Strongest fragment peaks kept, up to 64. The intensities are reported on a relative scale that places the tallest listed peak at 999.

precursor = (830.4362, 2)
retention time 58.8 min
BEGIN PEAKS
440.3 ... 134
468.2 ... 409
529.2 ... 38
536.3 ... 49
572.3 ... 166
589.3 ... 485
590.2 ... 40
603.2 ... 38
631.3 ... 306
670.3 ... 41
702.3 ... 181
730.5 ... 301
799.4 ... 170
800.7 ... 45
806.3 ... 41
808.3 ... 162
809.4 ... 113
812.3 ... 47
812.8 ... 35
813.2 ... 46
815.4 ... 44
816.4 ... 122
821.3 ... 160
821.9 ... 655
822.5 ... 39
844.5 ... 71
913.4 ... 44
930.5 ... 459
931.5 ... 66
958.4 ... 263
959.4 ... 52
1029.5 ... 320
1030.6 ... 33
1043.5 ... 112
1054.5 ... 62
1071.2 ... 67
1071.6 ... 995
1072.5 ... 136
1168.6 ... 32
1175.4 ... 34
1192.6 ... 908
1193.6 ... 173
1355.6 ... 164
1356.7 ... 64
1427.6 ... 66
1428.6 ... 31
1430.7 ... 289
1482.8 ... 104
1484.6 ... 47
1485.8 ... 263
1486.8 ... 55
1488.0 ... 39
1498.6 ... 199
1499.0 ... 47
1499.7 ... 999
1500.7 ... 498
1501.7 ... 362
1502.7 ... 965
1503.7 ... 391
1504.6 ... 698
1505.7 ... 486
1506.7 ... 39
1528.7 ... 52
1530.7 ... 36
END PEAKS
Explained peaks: 440.3 is a1, 468.2 is b1, 572.3 is y5-NH3, 589.3 is y5, 590.2 is y5 M+1, 603.2 is a2, 631.3 is b2, 702.3 is y6, 730.5 is b3, 799.4 is y7-NH3, 816.4 is y7, 821.9 is p-H2O^2, 844.5 is b4, 913.4 is y8-NH3, 930.5 is y8, 931.5 is y8 M+1, 958.4 is b5, 959.4 is b5 M+1, 1029.5 is y9, 1030.6 is y9 M+1, 1043.5 is a6, 1054.5 is b6-NH3, 1071.6 is b6, 1072.5 is b6 M+1, 1168.6 is b7, 1192.6 is y10, 1193.6 is y10 M+1, 1356.7 is b9, 1485.8 is b10, 1486.8 is b10 M+1
Peptide: [+304.2071]-YYVNNLPSTER
Chance of being right: 0.99
Also possible: none close
Modifications: a TMTpro tag on the N-terminus
Precursor error: -0.6 ppm
Intensity explained: 52%
Bond coverage: 9 of 10
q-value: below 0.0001
From protein: Aminopeptidase Y (Arg, Lys, Leu preference) (KY5_6276c, A0A291QII5)
Observed mass: 1658.858 Da

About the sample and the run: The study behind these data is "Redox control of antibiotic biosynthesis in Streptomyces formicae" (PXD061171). This one is from Streptomyces formicae. Sample details: material: whole-cell biomass; medium: SFM agar; time: 5 days growth. The proteins underwent trypsin digestion. Which instrument and fragmentation? Orbitrap Eclipse and CID. Fragments were measured at unit resolution, so match them within 0.5 m/z.